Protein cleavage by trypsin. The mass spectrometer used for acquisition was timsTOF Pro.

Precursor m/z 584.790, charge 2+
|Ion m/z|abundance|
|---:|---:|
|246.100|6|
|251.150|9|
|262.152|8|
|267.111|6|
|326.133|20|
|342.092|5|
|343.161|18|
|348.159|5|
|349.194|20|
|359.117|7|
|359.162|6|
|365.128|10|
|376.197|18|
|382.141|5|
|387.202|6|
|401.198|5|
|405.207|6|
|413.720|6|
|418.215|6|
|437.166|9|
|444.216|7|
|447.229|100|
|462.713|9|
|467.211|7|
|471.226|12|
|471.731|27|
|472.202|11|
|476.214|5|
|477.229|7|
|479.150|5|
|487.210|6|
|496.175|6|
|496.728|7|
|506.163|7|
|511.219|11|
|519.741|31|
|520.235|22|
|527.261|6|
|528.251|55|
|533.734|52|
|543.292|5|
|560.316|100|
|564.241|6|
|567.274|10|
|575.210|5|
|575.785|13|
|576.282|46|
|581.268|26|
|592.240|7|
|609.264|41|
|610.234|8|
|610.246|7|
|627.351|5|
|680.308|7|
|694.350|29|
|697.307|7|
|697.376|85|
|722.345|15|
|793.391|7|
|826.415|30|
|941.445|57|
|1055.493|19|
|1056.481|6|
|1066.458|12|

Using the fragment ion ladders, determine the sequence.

Precursor m/z = 584.790, charge = 2+, neutral mass = 1167.565 Da.

Stepping through the y ions from the C-terminus, beginning from water plus a proton (19.018):
y2 262.152: +243.134 = a mass that would fit D + K, or R + S
y3 376.197: +114.045 = N
y4 447.229: +71.032 = A
y5 560.316: +113.087 = L/I
y6 697.376: +137.060 = H
y7 826.415: +129.039 = E
y8 941.445: +115.030 = D
y9 1055.493: +114.048 = N
Whole peptide (MH+) minus the last y ion: 113.08 = L/I

b fragments, read from the N-terminus, starting with one proton (1.007):
b 343.161: +342.154 = a gap of unknown composition
b 472.202: +129.041 = E
b 609.264: +137.062 = H
b 722.345: +113.081 = L/I
b 793.391: +71.046 = A
From the last b ion up to MH+ less water: 357.17 = a gap of unknown composition

So far the sequence reads LNDEHLAN<243.134>, with masses in place of the unread parts. Any L could be I.

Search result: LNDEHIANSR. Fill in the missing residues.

SR accounts for the 243.134 gap (calc. 243.133).
The peptide's calculated mass is 1167.563 Da.

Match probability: 0.99
Fragment matches:
ion	m/z
y2	262.152
y3	376.197
y4	447.229
y5	560.316
y6	697.376
y6^2	349.194
y7	826.415
y7^2	413.720
y8	941.445
y8^2	471.226
y9	1055.493
y9^2	528.251
b3	343.161
b4	472.202
b5	609.264
b6	722.345
b7	793.391
y3-NH3	359.162
y5-NH3	543.292
y7-NH3^2	405.207
y8-NH3^2	462.713
y9-NH3^2	519.741
b3-NH3	326.133
b5-NH3	592.240
a5	581.268
a6	694.350
prec-H2O^2	575.785
prec-NH3^2	576.282
int(HI)	251.150
int(EH)	267.111